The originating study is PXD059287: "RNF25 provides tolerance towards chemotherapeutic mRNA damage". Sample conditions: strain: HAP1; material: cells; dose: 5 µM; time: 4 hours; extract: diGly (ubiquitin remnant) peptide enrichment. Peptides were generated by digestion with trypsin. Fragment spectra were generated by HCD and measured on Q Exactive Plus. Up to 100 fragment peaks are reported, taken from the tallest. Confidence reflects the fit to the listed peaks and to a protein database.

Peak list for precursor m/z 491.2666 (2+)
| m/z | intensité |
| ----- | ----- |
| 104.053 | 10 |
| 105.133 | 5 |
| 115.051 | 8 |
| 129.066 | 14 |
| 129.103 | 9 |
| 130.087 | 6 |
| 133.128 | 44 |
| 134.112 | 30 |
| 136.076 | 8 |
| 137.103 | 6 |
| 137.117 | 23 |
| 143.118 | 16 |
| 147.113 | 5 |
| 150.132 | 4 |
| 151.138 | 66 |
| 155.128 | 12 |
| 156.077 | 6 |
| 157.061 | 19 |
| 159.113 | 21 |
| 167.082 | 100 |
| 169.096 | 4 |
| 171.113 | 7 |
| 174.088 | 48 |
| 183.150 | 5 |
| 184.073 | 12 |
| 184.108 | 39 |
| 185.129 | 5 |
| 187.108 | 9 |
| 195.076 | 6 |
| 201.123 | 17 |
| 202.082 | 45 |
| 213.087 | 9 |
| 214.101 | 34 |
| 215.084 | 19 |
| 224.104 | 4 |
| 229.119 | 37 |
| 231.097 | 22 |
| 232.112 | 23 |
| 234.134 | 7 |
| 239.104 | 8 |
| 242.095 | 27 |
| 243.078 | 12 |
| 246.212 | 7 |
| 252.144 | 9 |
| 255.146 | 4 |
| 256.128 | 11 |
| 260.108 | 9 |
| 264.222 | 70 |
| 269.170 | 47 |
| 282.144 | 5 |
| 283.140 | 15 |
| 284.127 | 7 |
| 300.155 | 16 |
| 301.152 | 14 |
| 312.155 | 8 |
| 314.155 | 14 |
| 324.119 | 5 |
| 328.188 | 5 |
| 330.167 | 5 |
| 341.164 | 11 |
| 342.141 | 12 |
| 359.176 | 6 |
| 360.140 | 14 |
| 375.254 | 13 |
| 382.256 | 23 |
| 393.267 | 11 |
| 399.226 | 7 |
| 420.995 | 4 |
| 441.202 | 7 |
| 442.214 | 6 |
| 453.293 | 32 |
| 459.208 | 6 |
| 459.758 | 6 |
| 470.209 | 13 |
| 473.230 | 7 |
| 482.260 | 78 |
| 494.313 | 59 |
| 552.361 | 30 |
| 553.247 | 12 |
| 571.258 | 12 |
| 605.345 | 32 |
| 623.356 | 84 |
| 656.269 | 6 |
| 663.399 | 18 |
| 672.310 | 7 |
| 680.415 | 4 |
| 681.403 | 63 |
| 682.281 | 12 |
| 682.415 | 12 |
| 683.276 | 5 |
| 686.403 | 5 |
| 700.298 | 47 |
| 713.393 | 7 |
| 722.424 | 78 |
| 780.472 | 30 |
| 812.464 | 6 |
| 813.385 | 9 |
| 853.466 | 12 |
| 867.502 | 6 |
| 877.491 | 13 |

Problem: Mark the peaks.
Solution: 151.138 = y1 | 264.222 = y2 | 393.267 = y3 | 494.313 = y4 | 623.356 = y5 | 722.424 = y6 | 853.466 = y7 | 260.108 = b2 | 359.176 = b3 | 133.128 = y1-H2O | 134.112 = y1-NH3 | 246.212 = y2-H2O | 375.254 = y3-H2O | 605.345 = y5-H2O | 242.095 = b2-H2O | 243.078 = b2-NH3 | 341.164 = b3-H2O | 470.209 = b4-H2O | 571.258 = b5-H2O | 700.298 = b6-H2O | 813.385 = b7-H2O | 232.112 = a2 | 482.260 = precursor-H2O++ | 312.155 = int VET-H2O | 330.167 = int VET | 360.140 = int ETE | 459.208 = int VETE | 104.053 = Imm-M

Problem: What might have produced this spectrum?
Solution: QMVETELK[Label:2H(4)]
Confidence in the match: 0.99

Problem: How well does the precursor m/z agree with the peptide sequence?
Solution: +3.7 ppm, based on a calculated m/z of 491.2648.

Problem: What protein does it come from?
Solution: 14-3-3 protein epsilon (YWHAE, P62258), residues 87 to 94.